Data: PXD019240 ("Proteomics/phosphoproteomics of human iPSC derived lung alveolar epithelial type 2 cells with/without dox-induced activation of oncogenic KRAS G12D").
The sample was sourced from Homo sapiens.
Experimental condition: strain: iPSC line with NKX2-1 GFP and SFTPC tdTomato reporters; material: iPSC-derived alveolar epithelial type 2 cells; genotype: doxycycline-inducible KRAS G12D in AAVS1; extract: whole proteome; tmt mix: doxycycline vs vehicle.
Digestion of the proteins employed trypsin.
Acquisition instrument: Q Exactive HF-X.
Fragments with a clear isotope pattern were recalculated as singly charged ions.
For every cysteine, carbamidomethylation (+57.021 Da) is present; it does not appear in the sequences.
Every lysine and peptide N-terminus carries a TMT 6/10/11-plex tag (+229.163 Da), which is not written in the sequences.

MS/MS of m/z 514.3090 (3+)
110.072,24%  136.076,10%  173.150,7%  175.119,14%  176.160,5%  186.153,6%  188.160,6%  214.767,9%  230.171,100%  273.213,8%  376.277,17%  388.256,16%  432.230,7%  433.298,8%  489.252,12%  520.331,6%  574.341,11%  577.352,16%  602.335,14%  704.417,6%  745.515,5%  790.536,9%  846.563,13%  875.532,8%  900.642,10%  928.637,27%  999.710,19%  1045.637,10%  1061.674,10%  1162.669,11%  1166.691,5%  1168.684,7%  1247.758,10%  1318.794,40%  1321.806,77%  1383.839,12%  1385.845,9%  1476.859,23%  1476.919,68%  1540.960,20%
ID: WKTM[Oxidation]SGK (probable, 90%)
Mods: oxidation on M4 | Chemical formula: C61[13C]12H120N13[15N]3O17S | Monoisotopic mass: 1539.9052 Da | Source protein: High mobility group protein B3 (HMGB3, O15347) | Position in protein: 49-55 | Organism: Homo sapiens | Neutral mass: 1539.905 Da | Order not fixed by the main ion series: W1-M4
Assignments:
tag ion	230.171
y1	376.277
a1	388.256
a3	846.563
y6-CH4SO	1061.674
y2	433.298
y5-CH4SO	704.417
y3	520.331
a2	745.515